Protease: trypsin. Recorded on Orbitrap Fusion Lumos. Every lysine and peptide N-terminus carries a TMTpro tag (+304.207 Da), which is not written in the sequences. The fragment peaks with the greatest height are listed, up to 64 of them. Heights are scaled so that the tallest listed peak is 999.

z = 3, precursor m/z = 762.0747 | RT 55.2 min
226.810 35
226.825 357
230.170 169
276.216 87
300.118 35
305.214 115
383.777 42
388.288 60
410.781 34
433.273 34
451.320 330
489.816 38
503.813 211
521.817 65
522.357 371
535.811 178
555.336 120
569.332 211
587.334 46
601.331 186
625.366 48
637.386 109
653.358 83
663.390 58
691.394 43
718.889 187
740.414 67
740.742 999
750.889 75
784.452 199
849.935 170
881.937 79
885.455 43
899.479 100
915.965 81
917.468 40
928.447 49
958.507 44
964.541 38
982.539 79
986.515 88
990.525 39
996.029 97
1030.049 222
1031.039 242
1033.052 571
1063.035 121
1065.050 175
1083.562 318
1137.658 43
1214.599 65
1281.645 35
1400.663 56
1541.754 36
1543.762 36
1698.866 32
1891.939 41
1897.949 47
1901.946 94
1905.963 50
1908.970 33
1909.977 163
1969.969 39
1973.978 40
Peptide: M[+15.9949]KGEMPSDFDAK - almost certain, 99%
Chemical formula: C81[13C]21H165N17[15N]6O30S2; Precursor error: -1.7 ppm; Bond coverage: 9 of 11; Observed mass: 2283.202 Da
Fragment assignments: y(1) at 451.320, y(2) at 522.357, y(3) at 637.386, y(4) at 784.452, y(5) at 899.479, y(6) at 986.515, y(7) at 1083.562, y(8) at 1214.599, y(10) at 1400.663, b(4)++ at 535.811, b(5)++ at 601.331, b(8)++ at 750.889, b(10)++ at 881.937, b(5)-CH4SO at 1137.658, b(10)-CH4SO at 1698.866, prec-CH4SO+++ at 740.742, PSD internal at 300.118, whole tag at 305.214